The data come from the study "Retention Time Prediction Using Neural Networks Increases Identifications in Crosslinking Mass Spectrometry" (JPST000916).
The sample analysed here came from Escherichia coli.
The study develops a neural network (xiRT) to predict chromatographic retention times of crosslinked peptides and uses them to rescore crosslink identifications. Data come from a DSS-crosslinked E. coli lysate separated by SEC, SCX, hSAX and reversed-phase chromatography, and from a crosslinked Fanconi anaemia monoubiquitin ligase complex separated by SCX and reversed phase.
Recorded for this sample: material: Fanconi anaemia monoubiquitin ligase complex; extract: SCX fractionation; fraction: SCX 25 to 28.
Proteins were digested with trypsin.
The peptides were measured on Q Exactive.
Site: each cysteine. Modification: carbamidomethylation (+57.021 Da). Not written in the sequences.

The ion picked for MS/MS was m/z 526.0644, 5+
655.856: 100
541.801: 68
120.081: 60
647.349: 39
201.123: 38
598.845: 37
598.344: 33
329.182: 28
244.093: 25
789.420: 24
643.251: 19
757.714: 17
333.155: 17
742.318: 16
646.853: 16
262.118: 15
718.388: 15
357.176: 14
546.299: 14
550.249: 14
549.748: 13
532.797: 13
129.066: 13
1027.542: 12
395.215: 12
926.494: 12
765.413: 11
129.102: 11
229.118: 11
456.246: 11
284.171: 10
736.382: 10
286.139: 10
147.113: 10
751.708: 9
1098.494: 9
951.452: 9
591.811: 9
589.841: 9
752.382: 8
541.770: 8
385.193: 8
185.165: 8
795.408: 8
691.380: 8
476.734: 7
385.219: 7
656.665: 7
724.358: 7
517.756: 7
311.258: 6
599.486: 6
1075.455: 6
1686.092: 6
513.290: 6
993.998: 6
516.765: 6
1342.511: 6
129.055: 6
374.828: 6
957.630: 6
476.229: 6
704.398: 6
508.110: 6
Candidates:
#1 AGDIVGEHTAM[Oxidation]FADIGERLEITHK [very high, 99%]
Formula: C113H180N32O38S
Matched intensity: 65%
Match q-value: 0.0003
Source protein: 4-hydroxy-tetrahydrodipicolinate reductase (dapB, P58209)
Protein positions: 213-236
Residues whose order the peaks leave open: A1-G2, G6-A10, E17-I21
Fragment ions: 120.081 is immonium F, 129.066 is b2, 129.102 is y1-H2O, 147.113 is y1, 201.123 is int. DI-CO, 229.118 is int. DI, 244.093 is b3, 284.171 is y2, 286.139 is int. GDI, 329.182 is a4, 357.176 is b4, 385.219 is y3, 456.246 is b5, 476.229 is b10²⁺, 476.734 is b10²⁺ iso1, 513.290 is y8²⁺, 532.797 is y9-H2O²⁺, 541.801 is y9²⁺, 549.748 is b11²⁺, 550.249 is b11²⁺ iso1, 598.344 is y10²⁺, 598.845 is y10²⁺ iso1, 646.853 is y11-H2O²⁺, 647.349 is y11-NH3²⁺, 655.856 is y11²⁺, 691.380 is y12²⁺, 724.358 is y19³⁺, 951.452 is b10, 1098.494 is b11